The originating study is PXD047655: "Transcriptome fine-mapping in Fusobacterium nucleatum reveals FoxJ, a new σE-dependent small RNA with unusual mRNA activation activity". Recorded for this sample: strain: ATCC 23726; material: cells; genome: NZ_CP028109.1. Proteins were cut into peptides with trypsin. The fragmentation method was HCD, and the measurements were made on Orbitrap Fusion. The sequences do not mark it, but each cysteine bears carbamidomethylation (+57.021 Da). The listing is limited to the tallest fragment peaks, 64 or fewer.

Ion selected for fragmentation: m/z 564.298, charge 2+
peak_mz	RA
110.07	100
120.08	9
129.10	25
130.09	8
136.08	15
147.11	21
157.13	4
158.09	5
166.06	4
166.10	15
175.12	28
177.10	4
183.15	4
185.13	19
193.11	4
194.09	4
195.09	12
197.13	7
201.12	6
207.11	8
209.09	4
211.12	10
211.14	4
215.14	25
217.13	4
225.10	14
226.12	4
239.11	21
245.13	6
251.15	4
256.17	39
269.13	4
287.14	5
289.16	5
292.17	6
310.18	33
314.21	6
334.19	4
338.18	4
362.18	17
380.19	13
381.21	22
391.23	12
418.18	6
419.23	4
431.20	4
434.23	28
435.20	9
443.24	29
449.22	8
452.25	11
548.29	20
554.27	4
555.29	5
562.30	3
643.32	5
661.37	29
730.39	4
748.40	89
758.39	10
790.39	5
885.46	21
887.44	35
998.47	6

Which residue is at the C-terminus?
Arginine, R.

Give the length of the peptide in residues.
It contains 9 residues.

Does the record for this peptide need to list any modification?
Nope.

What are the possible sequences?
EIHSLLMER (prob. 0.99)

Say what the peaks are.
110.07: H immonium
158.09: y1-NH3
175.12: y1
201.12: int. SL
215.14: a2
225.10: int. HS
251.15: int. IH
287.14: y2-NH3
314.21: int. SLL
338.18: int. IHS
362.18: b3-H2O
380.19: b3
418.18: y3-NH3
434.23: y7-H2O(2+)
435.20: y3
443.24: y7(2+)
449.22: b4-H2O
548.29: y4
555.29: parent-H2O(2+)
562.30: b5-H2O
661.37: y5
730.39: y6-H2O
748.40: y6
885.46: y7

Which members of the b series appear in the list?
b3.

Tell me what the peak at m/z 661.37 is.
m/z 661.37 represents y5, namely the last 5 residues (LLMER), charge 1+.

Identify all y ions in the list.
y1, y3, y4, y5, y6 and y7.